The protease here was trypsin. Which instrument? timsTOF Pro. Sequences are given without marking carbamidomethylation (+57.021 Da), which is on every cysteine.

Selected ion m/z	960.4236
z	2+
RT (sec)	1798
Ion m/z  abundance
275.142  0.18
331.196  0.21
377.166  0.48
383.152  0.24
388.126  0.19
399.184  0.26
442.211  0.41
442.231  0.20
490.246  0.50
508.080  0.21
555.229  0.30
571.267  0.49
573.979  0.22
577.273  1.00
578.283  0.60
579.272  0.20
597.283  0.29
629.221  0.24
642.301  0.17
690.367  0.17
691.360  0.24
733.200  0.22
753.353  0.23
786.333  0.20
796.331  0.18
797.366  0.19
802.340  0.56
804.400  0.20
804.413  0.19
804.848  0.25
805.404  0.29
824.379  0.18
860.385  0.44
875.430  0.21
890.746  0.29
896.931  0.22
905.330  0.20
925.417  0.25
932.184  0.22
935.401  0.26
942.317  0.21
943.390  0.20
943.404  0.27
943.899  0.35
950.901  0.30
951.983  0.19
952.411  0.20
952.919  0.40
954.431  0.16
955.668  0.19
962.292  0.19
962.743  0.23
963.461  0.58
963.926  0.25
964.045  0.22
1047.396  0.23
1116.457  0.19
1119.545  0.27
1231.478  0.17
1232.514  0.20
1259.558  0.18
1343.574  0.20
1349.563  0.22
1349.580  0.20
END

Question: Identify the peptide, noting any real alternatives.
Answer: AELQEACDQANLSLDDK [99%]

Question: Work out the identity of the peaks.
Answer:
ion	m/z
y5	577.273
b7	802.340
y4	490.246
b5	571.267
y3	377.166
y15^2	860.385
y8	875.430
y12	1349.580
b4	442.231
b12	1343.574
b10	1116.457
y7	804.413
b6	642.301
y6	690.367

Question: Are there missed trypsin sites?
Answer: The peptide contains none.

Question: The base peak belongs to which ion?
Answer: m/z 577.273 is due to y5, that is, the last 5 residues (SLDDK), charge 1+.